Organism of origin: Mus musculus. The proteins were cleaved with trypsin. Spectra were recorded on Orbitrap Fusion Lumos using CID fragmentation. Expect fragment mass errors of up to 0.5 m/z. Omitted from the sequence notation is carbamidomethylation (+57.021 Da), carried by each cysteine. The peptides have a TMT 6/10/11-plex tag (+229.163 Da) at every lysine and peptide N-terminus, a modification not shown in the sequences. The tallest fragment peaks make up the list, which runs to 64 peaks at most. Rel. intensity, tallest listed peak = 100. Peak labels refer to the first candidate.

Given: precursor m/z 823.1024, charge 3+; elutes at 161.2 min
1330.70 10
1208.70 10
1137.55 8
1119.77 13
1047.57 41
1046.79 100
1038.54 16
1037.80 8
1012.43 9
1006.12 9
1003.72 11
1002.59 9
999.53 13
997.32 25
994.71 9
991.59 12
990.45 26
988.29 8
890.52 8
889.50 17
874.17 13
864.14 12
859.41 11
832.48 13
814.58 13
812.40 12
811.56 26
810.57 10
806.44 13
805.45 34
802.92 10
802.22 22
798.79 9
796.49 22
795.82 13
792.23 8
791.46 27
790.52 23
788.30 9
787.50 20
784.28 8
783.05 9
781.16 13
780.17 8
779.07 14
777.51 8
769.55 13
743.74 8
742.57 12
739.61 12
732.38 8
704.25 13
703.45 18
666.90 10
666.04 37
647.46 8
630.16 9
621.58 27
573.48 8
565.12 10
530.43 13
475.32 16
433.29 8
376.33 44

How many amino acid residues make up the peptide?
Peptide length = 19 residues.

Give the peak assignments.
376.33 [y1 +K], 475.32 [y2 +V], 703.45 [y4 +NN], 832.48 [y5 +E], 990.45 [y7 +GT], 1137.55 [y8 +M[Oxidation]], 1208.70 [y9 +A], 889.50 [b6], 1002.59 [b7 +L], 1330.70 [b11], 666.04 [b11^2+], 739.61 [b12^2+ +M[Oxidation]], 997.32 [b17^2+], 1046.79 [b18^2+ +V], 1037.80 [b18-H2O^2+], 890.52 [b6 iso1], 991.59 [y7 iso1]

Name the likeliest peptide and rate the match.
{"TECAVVLGSLAM[Oxidation]GTENNVK": "99%"}

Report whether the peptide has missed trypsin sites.
No site was missed.

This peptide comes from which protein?
Armadillo repeat-containing protein 8 (Armc8, Q9DBR3), residues 81 to 99.